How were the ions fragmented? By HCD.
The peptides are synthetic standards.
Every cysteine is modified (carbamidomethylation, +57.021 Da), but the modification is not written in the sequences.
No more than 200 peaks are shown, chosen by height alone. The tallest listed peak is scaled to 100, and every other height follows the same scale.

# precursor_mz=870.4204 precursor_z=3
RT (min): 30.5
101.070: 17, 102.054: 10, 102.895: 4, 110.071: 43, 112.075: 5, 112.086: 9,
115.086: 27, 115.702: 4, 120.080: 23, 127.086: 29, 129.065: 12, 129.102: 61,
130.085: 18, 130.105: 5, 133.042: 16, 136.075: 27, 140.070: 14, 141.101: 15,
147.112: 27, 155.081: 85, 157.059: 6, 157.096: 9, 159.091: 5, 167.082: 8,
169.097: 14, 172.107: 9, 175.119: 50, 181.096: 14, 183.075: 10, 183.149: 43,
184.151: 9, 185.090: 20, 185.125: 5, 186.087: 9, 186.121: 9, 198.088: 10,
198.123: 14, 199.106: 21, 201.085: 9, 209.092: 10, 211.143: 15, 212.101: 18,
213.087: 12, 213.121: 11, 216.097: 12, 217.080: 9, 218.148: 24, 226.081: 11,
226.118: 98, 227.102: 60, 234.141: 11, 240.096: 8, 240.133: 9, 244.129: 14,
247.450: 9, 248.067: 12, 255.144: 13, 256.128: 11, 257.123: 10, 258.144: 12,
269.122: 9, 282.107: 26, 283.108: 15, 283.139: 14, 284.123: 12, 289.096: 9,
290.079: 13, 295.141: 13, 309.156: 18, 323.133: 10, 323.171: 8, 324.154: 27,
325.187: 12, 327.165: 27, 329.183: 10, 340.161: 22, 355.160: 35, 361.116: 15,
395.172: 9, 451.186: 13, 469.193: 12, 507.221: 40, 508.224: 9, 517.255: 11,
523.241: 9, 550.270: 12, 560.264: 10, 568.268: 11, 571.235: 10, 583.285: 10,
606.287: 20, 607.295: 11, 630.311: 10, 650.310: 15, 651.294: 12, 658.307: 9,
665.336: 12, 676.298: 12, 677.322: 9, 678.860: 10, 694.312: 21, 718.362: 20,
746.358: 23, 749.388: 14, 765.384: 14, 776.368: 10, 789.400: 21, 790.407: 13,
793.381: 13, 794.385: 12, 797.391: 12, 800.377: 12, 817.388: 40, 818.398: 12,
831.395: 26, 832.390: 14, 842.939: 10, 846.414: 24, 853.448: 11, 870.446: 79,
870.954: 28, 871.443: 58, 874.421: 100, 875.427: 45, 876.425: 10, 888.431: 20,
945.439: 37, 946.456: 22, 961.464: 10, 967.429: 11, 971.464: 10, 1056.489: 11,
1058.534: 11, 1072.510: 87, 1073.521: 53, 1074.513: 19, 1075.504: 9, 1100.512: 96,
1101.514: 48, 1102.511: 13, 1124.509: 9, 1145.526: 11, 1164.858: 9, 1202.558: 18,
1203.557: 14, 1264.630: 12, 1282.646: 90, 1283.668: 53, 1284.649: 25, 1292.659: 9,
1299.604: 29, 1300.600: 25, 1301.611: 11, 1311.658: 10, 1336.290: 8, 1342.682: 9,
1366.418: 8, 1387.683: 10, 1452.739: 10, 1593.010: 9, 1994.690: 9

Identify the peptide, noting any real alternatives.
SCLRSAAAGPEPLPGAEGGPQVCEAK
Estimated confidence: 0.99

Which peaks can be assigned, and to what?
Q immonium 101.070, E immonium 102.054, R-NH3 immonium 112.086, y1-H2O+ 129.102, y1-NH3+ 130.085, y1-H2O+ 13C 130.105, C(cam) immonium 133.042, y1+ 147.112, int. GGP 212.101, y2+ 218.148, int. AGP 226.118, b2+ 248.067, int. GPQ 283.139, int. GPE 284.123, y5-NH3++ 295.141, int. PEP 324.154, int. PQV 325.187, y3-H2O+ 329.183, int. GGPQ 340.161, int. AGPE 355.160, int. CEA 361.116, y4+ 507.221, y4+ 13C 508.224, b4+ 517.255, y5+ 606.287, y5+ 13C 607.295, y13++ 650.310, b6-NH3+ 658.307, a7+ 718.362, b7+ 746.358, a8+ 789.400, a8+ 13C 790.407, b8-NH3+ 800.377, b8+ 817.388, b8+ 13C 818.398, y7+ 831.395, b9+ 874.421, b9+ 13C 875.427, b9+ 13C2 876.425, y8+ 888.431, y9+ 945.439, b10+ 971.464, y10-H2O+ 1056.489, a11+ 1072.510, a11+ 13C 1073.521, b11+ 1100.512, b11+ 13C 1101.514, b11+ 13C2 1102.511, y11+ 1145.526, y12+ 1202.558, y12+ 13C 1203.557, b13-H2O+ 1292.659, y13+ 1299.604, y13+ 13C 1300.600, y13+ 13C2 1301.611

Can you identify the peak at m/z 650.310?
Peak m/z 650.310 -> y13++: the last 13 residues (PGAEGGPQVCEAK), charge 2+.

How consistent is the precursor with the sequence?
The theoretical m/z is 870.4197, which gives an error of +0.8 ppm.